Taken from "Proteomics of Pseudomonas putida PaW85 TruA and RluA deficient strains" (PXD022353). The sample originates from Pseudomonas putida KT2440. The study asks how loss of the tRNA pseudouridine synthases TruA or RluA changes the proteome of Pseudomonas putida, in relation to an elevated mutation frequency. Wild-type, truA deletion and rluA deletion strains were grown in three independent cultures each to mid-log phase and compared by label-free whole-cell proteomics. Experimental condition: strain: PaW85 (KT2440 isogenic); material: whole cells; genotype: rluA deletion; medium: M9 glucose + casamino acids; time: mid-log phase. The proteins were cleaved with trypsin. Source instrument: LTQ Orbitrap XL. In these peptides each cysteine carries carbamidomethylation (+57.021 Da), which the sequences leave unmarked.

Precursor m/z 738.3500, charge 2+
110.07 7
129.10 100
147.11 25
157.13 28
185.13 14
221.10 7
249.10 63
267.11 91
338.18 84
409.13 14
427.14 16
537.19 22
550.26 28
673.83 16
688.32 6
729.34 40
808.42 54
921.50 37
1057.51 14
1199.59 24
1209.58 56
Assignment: EHCQITGFVQEK (confident, 99%)
PTMs: only the fixed ones | Molecular formula: C63H98N18O21S | Theoretical neutral mass: 1474.6875 Da | Precursor mass error: -1.4 ppm | Explained intensity: 73% | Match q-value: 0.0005 | Protein match: Glycine oxidase (thiO, Q88Q83) | Position in protein: 169-180 | Stretches of unproven order: T6-E11
Annotated peaks: 110.07 (Imm-H) | 129.10 (y1-H2O) | 147.11 (y1) | 249.10 (b2-H2O) | 267.11 (b2) | 409.13 (b3-H2O) | 427.14 (b3) | 537.19 (b4-H2O) | 673.83 (y11++) | 729.34 (prec-H2O++) | 808.42 (y7) | 921.50 (y8) | 1209.58 (y10)